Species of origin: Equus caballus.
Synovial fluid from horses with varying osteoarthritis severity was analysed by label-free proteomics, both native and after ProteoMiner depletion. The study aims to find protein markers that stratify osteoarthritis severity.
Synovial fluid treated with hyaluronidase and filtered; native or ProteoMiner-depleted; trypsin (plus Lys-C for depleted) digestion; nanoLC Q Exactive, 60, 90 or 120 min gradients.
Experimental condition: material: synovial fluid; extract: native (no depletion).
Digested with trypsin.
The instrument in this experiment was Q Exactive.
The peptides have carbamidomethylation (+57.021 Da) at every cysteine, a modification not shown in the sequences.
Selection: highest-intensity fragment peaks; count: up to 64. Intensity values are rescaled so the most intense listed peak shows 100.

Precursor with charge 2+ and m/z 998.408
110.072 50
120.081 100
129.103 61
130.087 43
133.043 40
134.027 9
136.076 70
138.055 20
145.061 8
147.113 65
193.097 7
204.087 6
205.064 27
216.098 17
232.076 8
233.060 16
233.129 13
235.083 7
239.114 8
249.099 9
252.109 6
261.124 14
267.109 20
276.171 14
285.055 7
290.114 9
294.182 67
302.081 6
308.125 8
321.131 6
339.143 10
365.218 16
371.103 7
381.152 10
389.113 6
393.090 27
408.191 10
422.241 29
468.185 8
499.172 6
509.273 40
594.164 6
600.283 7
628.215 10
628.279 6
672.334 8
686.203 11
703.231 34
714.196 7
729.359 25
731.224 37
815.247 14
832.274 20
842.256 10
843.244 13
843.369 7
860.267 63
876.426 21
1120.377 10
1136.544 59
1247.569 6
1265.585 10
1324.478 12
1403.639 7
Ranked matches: not identified